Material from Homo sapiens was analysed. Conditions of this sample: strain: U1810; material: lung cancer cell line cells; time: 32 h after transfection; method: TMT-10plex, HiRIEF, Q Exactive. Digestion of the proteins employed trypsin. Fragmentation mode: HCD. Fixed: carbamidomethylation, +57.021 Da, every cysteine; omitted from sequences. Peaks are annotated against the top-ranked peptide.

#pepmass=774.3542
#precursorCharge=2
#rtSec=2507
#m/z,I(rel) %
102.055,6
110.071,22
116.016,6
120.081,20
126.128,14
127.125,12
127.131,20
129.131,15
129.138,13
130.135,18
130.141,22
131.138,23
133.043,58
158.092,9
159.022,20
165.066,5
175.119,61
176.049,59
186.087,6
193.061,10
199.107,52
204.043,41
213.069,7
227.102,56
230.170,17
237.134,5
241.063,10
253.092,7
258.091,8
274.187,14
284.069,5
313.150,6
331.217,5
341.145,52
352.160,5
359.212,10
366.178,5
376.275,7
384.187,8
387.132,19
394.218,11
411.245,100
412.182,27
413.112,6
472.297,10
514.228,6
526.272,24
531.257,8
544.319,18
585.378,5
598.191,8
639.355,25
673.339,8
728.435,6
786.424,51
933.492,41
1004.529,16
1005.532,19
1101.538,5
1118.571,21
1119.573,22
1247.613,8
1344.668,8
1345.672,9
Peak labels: 175.119 [y1]; 274.187 [y2]; 411.245 [y3]; 526.272 [y4]; 639.355 [y5]; 786.424 [y6]; 933.492 [y7]; 1004.529 [y8]; 1118.571 [y9]; 1247.613 [y10]; 1344.668 [y11]; 204.043 [b1]; 158.092 [y1-17]; 394.218 [y3-17]; 1101.538 [y9-17]; 598.191 [b5-17]; 176.049 [a1]; 186.087 [int(NA)]; 199.107 [int(PE-28)]; 227.102 [int(PE)]; 237.134 [int(HV)]; 253.092 [int(DH)]; 341.145 [int(PEN)]; 352.160 [int(DHV)]; 366.178 [int(AFF)]; 412.182 [int(PENA)]; 102.055 [imm(E)]; 110.071 [imm(H)]; 120.081 [imm(F)]; 133.043 [imm(C(cam))]; 1005.532 [y8 iso1]; 1119.573 [y9 iso1]; 1345.672 [y11 iso1]
Ranked matches:
* [Carbamyl]-CPENAFFLDHVR, probability 99%
Modifications: carbamylation on the N-terminus | Monoisotopic mass: 1546.6987 Da | Precursor mass error: -3.1 ppm | Protein: Unconventional myosin-Ic (MYO1C, O00159) | Organism: Homo sapiens | Measured neutral mass: 1546.694 Da | Order not fixed by the main ion series: none